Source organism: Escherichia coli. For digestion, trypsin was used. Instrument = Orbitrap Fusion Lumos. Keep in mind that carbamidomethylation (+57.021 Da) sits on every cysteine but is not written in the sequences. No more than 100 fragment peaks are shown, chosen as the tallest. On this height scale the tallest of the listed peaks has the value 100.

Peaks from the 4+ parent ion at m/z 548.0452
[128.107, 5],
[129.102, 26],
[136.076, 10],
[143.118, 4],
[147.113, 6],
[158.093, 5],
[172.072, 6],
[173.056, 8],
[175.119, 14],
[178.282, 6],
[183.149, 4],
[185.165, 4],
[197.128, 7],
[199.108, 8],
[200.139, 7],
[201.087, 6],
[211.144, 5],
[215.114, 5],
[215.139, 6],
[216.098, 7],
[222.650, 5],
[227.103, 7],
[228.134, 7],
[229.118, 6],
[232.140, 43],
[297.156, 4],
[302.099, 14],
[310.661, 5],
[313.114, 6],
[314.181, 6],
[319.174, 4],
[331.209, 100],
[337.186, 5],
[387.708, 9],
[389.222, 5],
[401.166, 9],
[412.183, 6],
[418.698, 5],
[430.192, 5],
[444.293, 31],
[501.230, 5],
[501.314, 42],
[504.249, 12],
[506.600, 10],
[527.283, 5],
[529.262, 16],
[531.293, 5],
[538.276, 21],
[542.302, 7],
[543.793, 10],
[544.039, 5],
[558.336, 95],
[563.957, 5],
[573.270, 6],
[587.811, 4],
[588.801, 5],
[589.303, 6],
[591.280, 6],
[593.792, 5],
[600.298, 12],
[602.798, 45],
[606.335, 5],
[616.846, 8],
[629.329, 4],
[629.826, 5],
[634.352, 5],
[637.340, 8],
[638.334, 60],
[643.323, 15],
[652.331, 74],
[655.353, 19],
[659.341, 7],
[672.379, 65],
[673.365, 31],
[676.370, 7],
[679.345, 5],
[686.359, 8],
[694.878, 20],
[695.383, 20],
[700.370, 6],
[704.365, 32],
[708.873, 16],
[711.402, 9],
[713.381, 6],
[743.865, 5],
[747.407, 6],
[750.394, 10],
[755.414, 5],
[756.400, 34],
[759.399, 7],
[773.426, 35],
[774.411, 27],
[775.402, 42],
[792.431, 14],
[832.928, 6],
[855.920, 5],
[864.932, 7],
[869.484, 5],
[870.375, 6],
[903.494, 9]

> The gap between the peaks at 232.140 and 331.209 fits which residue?
Measured gap 99.069 versus residue mass 99.068: a match to valine (V).

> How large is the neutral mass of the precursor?
2188.152 Da = 4 × (m/z − 1.00728).

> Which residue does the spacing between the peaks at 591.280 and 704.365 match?
Gap: 113.085 | Match: leucine or isoleucine (L/I) | Residue mass: 113.084

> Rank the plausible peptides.
KLM(+15.99)DSIAKGDEVLTNGGLVGR (99%)

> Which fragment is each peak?
- 158.093: y1-NH3
- 172.072: int NG
- 173.056: int GD
- 175.119: y1
- 197.128: int LT-H2O
- 200.139: int AK
- 215.114: y2-NH3
- 215.139: int LT
- 216.098: int TN
- 222.650: y4 2+
- 228.134: int GGL
- 229.118: int EV
- 232.140: y2
- 302.099: int GDE
- 314.181: y3-NH3
- 331.209: y3
- 389.222: b3
- 401.166: int GDEV
- 430.192: int KGDE
- 444.293: y4
- 501.314: y5
- 504.249: b4
- 506.600: b14 3+
- 527.283: b5-CH4SO
- 538.276: b10 2+
- 543.793: parent-NH3 4+
- 544.039: parent-NH3 4+ M+1
- 558.336: y6
- 573.270: b5-H2O
- 591.280: b5
- 593.792: b11-H2O 2+
- 602.798: b11 2+
- 643.323: b12-H2O 2+
- 652.331: b12 2+
- 655.353: y7-NH3
- 672.379: y7
- 676.370: a6
- 686.359: b6-H2O
- 704.365: b6
- 708.873: b13 2+
- 711.402: b7-CH4SO
- 747.407: a7
- 750.394: b14-H2O 2+
- 755.414: y8-H2O
- 756.400: y8-NH3
- 759.399: b14 2+
- 773.426: y8
- 775.402: b7
- 864.932: b17-NH3 2+
- 869.484: y9-NH3
- 903.494: b8

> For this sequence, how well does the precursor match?
From the calculated m/z, 548.0453, an error of -0.2 ppm follows.

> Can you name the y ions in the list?
y1, y2, y3, y4, y5, y6, y7 and y8.

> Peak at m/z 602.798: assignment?
Assignment for m/z 602.798: b11 2+, i.e. the first 11 residues (KLMDSIAKGDE), charge 2+.

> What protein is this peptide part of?
Sec translocon accessory complex subunit YajC (yajC, P0ADZ9), residues 51 to 71.